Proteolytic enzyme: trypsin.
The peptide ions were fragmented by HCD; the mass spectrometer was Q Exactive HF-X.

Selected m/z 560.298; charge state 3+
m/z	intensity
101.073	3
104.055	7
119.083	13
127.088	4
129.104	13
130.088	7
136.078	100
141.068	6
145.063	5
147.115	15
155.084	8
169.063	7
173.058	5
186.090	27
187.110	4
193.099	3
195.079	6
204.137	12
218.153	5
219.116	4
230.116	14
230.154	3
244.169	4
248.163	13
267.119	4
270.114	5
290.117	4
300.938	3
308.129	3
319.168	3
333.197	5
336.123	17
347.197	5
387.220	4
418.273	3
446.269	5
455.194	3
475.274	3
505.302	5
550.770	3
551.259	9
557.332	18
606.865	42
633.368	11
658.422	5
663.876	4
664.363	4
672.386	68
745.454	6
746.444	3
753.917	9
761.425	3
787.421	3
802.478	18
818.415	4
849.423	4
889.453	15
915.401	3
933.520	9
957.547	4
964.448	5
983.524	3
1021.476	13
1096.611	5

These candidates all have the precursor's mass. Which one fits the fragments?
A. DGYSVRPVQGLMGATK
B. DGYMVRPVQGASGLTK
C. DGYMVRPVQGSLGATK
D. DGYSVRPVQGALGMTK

B, which is DGYMVRPVQGASGLTK. Count of matched b and y ions: 6 for A, 13 for B, 11 for C and 6 for D.

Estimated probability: 0.99
Labelled peaks: 101.07 immonium Q | 104.06 immonium M | 129.10 y1-H2O+ | 130.09 y1-NH3+ | 136.08 immonium Y | 145.06 a2+ | 147.12 y1+ | 173.06 b2+ | 230.15 y2-H2O+ | 248.16 y2+ | 308.13 a3+ | 336.12 b3+ | 387.22 internal MVR | 418.27 y4+ | 505.30 y5+ | 557.33 y11++ | 606.87 y12++ | 633.37 y7+ | 663.88 y13-NH3++ | 672.39 y13++ | 753.92 y14++ | 761.43 y8+ | 957.55 y10+
Probably mixed in: ANMGSVIVEAK/2 at m/z 559.81, with 186.09 b2+ | 218.15 y2+ | 347.20 y3+ | 446.27 y4+ | 658.42 y6+ | 745.45 y7+ | 802.48 y8+ | 933.52 y9+